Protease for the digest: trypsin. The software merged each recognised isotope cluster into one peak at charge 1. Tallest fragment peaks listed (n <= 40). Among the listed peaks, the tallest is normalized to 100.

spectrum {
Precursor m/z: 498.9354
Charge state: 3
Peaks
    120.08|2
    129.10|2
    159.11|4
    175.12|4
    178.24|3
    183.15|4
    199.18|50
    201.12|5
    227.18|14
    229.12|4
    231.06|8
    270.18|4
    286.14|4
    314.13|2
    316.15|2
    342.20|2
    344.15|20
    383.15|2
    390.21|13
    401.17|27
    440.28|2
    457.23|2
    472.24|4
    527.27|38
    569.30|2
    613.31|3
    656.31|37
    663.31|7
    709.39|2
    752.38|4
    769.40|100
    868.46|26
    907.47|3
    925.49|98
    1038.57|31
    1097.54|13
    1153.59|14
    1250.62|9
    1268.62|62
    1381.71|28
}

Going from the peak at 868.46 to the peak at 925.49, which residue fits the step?
The residue matching the gap of 57.03 is glycine (G), residue mass 57.02.

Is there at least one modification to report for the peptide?
Yes, report deamidation on N3.

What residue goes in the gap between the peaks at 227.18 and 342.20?
Observed 115.02, residue mass 115.03, matched to asparagine (N) with deamidation.

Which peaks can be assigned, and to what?
y1 +R: 175.12
y3 +SQ: 390.21
y4 +H: 527.27
y5 +E: 656.31
y6 +L: 769.40
y7 +V: 868.46
y8 +G: 925.49
y9 +L: 1038.57
y10 +D: 1153.59
y11 +N[+0.9840]: 1268.62
y12 +L: 1381.71
b2 +LL: 227.18
b3 +N[+0.9840]: 342.20
b4 +D: 457.23
y6-NH3: 752.38
y8-H2O: 907.47
y11-H2O: 1250.62
a2: 199.18
LN[+0.9840]-CO internal: 201.12
LN[+0.9840] internal: 229.12
N[+0.9840]D internal: 231.06
DLG internal: 286.14
LN[+0.9840]D internal: 344.15
N[+0.9840]DLG internal: 401.17

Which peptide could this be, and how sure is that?
LLN[+0.9840]DLGVLEHSQR
Match probability: 0.99